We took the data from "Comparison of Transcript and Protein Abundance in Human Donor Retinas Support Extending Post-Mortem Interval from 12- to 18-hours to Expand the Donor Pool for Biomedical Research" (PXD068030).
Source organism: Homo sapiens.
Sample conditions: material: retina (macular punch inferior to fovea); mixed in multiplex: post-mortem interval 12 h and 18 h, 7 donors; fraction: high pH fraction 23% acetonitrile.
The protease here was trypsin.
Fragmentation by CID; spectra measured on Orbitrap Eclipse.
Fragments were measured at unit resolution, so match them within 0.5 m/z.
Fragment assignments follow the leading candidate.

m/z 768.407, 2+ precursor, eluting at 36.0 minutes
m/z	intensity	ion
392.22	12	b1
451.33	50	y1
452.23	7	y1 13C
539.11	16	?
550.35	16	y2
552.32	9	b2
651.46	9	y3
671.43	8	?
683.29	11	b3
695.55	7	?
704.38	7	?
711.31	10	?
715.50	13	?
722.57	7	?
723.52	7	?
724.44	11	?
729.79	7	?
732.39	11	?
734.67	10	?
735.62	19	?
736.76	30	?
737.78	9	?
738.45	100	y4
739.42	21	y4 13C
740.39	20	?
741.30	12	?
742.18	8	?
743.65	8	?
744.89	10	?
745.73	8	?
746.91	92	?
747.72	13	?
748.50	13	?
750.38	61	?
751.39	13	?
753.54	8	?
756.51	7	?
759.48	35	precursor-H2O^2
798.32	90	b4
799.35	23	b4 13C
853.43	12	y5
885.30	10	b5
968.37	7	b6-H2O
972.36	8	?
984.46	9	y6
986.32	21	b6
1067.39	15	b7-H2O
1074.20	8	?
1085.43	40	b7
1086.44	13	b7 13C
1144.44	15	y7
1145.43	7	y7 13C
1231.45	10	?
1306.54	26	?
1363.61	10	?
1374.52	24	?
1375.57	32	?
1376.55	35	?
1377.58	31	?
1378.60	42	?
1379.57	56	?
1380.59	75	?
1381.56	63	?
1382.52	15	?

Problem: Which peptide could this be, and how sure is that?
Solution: [+304.2071]-SC[+57.0215]MDSTVK[+304.2071], 99%

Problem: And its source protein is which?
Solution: Cyclic nucleotide-gated channel beta-1 (CNGB1, Q14028), residues 895 to 902.

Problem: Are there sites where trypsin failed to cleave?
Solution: None present.